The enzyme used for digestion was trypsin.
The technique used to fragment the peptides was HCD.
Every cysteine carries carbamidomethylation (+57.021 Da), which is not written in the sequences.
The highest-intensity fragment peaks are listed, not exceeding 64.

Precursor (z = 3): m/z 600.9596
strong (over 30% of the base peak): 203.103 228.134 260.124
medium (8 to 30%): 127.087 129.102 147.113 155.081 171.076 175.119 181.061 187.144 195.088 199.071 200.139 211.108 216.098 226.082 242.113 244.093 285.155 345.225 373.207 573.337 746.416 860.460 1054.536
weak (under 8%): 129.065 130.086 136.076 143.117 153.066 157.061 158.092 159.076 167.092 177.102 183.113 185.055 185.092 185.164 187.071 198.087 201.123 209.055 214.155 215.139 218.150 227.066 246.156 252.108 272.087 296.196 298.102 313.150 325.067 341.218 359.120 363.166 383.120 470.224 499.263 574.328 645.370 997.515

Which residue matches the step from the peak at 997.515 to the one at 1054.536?
Difference 57.021, in line with glycine (G) (residue mass 57.021).

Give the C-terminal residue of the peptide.
R (arginine).

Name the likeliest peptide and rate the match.
NEDAGFIGHNTATNIAR
Estimated probability: 0.99

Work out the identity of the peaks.
y1 175.119, y2 246.156, y5 574.328, y6 645.370, y7 746.416, y8 860.460, y9 997.515, y9²⁺ 499.263, y10 1054.536, b2 244.093, b3 359.120, y1-NH3 158.092, b2-H2O 226.082, b2-NH3 227.066, a2 216.098

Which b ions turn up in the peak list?
b2 and b3.